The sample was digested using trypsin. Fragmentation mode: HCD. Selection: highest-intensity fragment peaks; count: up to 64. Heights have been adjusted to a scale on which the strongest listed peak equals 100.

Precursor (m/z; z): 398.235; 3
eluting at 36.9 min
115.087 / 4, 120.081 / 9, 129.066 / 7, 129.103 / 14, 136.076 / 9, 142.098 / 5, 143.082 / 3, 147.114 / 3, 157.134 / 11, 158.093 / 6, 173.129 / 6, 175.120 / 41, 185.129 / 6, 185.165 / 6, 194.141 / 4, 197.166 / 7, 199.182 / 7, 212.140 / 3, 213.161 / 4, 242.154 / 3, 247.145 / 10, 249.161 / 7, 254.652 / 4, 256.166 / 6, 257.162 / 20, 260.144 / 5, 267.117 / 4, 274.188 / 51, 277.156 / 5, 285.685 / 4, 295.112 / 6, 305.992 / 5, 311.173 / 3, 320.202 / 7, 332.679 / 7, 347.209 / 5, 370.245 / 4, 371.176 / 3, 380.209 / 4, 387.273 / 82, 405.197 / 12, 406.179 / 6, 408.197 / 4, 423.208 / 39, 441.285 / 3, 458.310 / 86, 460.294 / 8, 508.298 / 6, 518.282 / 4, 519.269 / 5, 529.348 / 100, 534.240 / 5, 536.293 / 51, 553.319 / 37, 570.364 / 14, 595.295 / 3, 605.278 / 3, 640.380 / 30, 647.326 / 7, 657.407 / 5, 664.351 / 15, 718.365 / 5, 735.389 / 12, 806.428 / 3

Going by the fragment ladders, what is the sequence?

In neutral form, the 3+ precursor at m/z 398.235 has a mass of 1191.683 Da.

The y ladder begins at 19.018 (water plus a proton) and is read from the C-terminus:
y1 175.120: +156.102 = R
y2 274.188: +99.068 = V
y3 387.273: +113.085 = L/I
y4 458.310: +71.037 = A
y5 529.348: +71.038 = A
y6 657.407: +128.059 = Q
Remainder from the last y ion to MH+: 535.28 = an unread stretch

Starting from a proton (1.007), the b series reads from the N-terminus:
b2 260.144: +259.137 = a gap that may be K + M (this step gives no order)
b3 423.208: +163.064 = Y
b4 536.293: +113.085 = L/I
b5 664.351: +128.058 = Q
b6 735.389: +71.038 = A
b7 806.428: +71.039 = A
From the last b ion to the whole peptide (MH+, less water): 368.25 = an unread stretch

From these steps alone: (259.137 Da)YLQAALVR. L stands for leucine or isoleucine, which have the same mass.

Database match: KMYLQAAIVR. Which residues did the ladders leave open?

KM weighs 259.135, for the gap of 259.137.
Its calculated mass is 1191.680 Da, and the precursor gives 1191.683.

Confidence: confident
Peak identities:
int AA-CO 115.09
Y immonium 136.08
int AA 143.08
int AI-CO 157.13
y1-NH3+ 158.09
y1+ 175.12
int AI 185.13
int IV-CO 185.17
y3++ 194.14
int IV 213.16
int YL-CO 249.16
int AAI 256.17
y2-NH3+ 257.16
b2+ 260.14
int MY-CO 267.12
y2+ 274.19
int YL 277.16
int MY 295.11
b5++ 332.68
y3-NH3+ 370.25
y3+ 387.27
b3-H2O+ 405.20
b3-NH3+ 406.18
int MYL 408.20
b3+ 423.21
y4-NH3+ 441.29
y4+ 458.31
a4+ 508.30
b4-H2O+ 518.28
b4-NH3+ 519.27
y5+ 529.35
b4+ 536.29
y6-NH3+ 640.38
b5-NH3+ 647.33
y6+ 657.41
b5+ 664.35
b6-NH3+ 718.37
b6+ 735.39
b7+ 806.43